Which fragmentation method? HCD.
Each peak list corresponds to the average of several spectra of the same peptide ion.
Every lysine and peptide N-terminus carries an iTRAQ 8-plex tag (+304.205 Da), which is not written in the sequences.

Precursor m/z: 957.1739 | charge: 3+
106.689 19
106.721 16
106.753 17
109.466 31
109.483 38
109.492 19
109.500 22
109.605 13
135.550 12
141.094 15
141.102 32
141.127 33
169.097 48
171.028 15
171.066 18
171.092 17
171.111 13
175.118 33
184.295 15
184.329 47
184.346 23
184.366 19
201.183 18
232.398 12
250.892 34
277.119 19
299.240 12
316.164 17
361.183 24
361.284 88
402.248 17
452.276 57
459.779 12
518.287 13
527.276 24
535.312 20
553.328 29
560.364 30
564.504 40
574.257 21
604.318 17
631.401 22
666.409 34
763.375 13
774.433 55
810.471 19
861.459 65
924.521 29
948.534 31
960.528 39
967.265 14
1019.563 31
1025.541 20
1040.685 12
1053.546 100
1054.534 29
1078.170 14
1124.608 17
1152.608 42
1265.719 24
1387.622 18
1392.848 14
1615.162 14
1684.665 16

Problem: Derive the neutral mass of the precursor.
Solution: The expression (m/z − 1.00728) × 3 evaluates to 2868.500 Da.

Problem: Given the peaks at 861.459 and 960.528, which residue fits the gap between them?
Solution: The separation is 99.069, consistent with valine (V) at residue mass 99.068.

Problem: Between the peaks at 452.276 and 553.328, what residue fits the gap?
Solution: Measured gap 101.052 versus residue mass 101.048: a match to threonine (T).

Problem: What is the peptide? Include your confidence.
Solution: FTLGSNEVIPAFEEAVSGMALGGIR, 99%

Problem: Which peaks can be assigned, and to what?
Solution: 175.118 [y1] | 316.164 [internal PAF] | 402.248 [y4] | 452.276 [b1] | 535.312 [b2-H2O] | 553.328 [b2] | 574.257 [internal PAFEE] | 666.409 [b3] | 774.433 [y8] | 810.471 [b5] | 861.459 [y9] | 924.521 [b6] | 960.528 [y10] | 1025.541 [a7] | 1053.546 [b7] | 1054.534 [b7 isotope] | 1152.608 [b8] | 1265.719 [b9]

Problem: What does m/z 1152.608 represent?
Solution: Identity of m/z 1152.608: b8 - the first 8 residues (FTLGSNEV), charge 1+.

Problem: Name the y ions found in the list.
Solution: y1, y4, y8, y9 and y10.